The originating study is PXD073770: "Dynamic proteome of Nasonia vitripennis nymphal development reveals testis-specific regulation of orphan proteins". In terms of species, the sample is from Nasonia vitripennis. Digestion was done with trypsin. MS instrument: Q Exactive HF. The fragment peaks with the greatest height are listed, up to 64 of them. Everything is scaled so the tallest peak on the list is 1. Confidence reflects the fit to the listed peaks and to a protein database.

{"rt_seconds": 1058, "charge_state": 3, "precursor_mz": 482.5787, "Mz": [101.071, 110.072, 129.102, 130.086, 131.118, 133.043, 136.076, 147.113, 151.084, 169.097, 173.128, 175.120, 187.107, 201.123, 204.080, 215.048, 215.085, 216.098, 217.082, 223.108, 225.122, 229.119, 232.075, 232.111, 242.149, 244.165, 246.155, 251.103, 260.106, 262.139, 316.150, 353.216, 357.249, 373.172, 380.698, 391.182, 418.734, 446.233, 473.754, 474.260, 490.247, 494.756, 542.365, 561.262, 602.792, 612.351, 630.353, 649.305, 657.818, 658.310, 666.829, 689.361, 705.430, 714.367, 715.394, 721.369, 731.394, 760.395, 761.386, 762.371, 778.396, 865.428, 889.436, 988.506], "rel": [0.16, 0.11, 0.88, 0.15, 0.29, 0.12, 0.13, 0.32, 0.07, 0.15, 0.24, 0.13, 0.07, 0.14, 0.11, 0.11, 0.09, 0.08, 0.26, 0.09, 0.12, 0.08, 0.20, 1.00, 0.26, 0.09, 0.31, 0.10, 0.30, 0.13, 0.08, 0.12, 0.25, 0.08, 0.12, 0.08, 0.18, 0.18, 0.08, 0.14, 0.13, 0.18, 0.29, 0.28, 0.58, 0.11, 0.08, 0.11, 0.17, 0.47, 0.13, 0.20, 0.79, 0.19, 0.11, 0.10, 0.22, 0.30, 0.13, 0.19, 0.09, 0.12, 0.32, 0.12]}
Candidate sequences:
  IQSEVEAKDAEAR: confident
Modified residues: none
Monoisotopic mass: 1444.7158 Da
Bond coverage: 10 of 12
Precursor neutral mass: 1444.714 Da
Annotated peaks: y11++ at 602.792, y12-NH3++ at 658.310, y8 at 889.436, y2 at 246.155, y7 at 760.395, y5 at 561.262, b2 at 242.149, y6 at 689.361, y9++ at 494.756, y4 at 446.233, y12-H2O++ at 657.818, immonium Q at 101.071, y12++ at 666.829, y1 at 175.120, y9 at 988.506, b2-NH3 at 225.122, y7++ at 380.698, int SEV at 316.150